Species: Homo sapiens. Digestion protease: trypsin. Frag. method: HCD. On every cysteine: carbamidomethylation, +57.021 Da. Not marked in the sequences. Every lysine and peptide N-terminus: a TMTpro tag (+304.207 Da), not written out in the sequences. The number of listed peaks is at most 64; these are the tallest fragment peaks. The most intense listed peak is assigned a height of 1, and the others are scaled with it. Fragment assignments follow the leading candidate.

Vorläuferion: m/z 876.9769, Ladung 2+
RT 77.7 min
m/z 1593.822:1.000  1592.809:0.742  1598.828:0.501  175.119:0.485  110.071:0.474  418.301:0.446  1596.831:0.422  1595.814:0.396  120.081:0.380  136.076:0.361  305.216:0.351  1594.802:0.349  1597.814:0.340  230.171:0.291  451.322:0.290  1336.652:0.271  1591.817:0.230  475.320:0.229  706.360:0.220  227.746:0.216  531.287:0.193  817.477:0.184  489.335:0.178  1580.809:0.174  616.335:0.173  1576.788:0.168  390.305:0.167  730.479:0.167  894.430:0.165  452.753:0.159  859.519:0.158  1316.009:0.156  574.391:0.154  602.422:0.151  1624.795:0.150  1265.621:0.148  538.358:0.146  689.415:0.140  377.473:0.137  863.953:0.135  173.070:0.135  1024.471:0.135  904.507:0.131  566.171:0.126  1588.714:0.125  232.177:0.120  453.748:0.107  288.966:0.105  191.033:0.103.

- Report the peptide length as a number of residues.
  12 residues long.

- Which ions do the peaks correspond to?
  120.081 is imm(F), 175.119 is y1, 305.216 is cleaved tag, 390.305 is a1, 418.301 is b1, 489.335 is b2, 531.287 is y4, 602.422 is b3, 730.479 is b4, 859.519 is b5, 894.430 is y7

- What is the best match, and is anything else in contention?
  LALQEFSELNER (confident)

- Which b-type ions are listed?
  b1, b2, b3, b4 and b5.

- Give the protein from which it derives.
  Serine/threonine-protein kinase MRCK beta (CDC42BPB, Q9Y5S2), residues 572 to 583.

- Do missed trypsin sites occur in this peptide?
  There are none.

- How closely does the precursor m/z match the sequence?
  Calculated m/z: 876.9762; error: +0.8 ppm.